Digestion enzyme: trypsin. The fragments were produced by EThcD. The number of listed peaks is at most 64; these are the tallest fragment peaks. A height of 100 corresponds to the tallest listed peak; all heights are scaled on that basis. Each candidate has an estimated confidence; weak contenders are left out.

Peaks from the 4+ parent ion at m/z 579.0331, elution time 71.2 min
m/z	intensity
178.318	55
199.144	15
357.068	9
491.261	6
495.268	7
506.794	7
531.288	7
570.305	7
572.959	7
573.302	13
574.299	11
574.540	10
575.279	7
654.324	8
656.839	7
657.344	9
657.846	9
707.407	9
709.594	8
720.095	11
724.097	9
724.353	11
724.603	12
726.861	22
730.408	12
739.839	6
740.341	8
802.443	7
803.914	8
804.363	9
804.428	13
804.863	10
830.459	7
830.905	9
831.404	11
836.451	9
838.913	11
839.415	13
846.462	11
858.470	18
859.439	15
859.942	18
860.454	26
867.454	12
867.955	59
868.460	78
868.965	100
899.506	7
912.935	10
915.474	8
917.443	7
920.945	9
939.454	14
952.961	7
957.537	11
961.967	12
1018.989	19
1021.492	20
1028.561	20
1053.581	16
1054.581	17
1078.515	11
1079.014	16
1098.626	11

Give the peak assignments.
495.268: y8^2, 574.299: y10^2 +SA, 838.913: y15^2, 707.407: z6, 836.451: z7 +E, 830.905: z15^2, 961.967: z17^2 +VY, 1018.989: z18^2 +N, 491.261: c4, 654.324: c5 +Y, 939.454: c8 +GID, 739.839: c13^2, 804.363: c14^2 +E, 917.443: c16^2 +LI, 952.961: c17^2 +A, 1021.492: c18^2 +H, 1078.515: c19^2 +N, 740.341: c13^2 isotope, 804.863: c14^2 isotope, 831.404: z15^2 isotope, 839.415: y15^2 isotope, 1079.014: c19^2 isotope

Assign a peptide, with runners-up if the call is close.
YPNVYGIDM(+15.99)PSAHELIAHNR - almost certain

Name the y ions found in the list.
y8, y10 and y15.